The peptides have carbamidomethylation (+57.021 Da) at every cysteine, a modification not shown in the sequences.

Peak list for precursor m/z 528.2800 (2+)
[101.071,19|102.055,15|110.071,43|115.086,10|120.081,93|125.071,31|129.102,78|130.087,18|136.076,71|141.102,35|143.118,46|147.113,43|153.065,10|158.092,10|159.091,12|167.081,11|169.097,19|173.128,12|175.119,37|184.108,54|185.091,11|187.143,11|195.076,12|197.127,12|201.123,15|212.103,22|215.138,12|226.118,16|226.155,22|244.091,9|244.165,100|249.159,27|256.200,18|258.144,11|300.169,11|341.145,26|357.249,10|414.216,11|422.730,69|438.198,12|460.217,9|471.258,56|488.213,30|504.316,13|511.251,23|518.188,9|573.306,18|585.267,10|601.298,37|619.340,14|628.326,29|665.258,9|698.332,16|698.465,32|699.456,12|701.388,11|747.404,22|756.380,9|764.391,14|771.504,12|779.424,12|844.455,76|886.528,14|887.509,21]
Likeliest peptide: NPPQDFLPK (prob. 0.99)
Chemical formula: C49H74N12O14
Monoisotopic mass: 1054.5447 Da
Precursor error: +0.7 ppm
Share of listed intensity explained: 53%
Protein match: MICOS complex subunit Mic27 (Apool, Q78IK4)
Fragment ions:
[101.071,19 imm(Q)|102.055,15 ?|110.071,43 ?|115.086,10 ?|120.081,93 imm(F)|125.071,31 ?|129.102,78 y1-18|130.087,18 y1-17|136.076,71 ?|141.102,35 ?|143.118,46 ?|147.113,43 y1|153.065,10 ?|158.092,10 ?|159.091,12 ?|167.081,11 ?|169.097,19 ?|173.128,12 ?|175.119,37 ?|184.108,54 a2|185.091,11 ?|187.143,11 ?|195.076,12 b2-17|197.127,12 ?|201.123,15 ?|212.103,22 b2|215.138,12 ?|226.118,16 ?|226.155,22 y2-18|244.091,9 ?|244.165,100 y2|249.159,27 ?|256.200,18 ?|258.144,11 ?|300.169,11 ?|341.145,26 int(PQD)|357.249,10 y3|414.216,11 y7-17^2|422.730,69 y7^2|438.198,12 int(PPQD)|460.217,9 ?|471.258,56 y8^2|488.213,30 int(PQDF)|504.316,13 y4|511.251,23 ?|518.188,9 ?|573.306,18 ?|585.267,10 int(PPQDF)|601.298,37 int(PQDFL)|619.340,14 y5|628.326,29 ?|665.258,9 ?|698.332,16 ?|698.465,32 ?|699.456,12 ?|701.388,11 ?|747.404,22 y6|756.380,9 ?|764.391,14 ?|771.504,12 ?|779.424,12 ?|844.455,76 y7|886.528,14 ?|887.509,21 ?]

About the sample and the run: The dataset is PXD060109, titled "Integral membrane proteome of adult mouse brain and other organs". The specimen is from Mus musculus. Sample conditions: genotype: wild type; material: bladder; extract: integral membrane fraction (carbonate-extracted); time: adult. Cleavage enzyme: trypsin.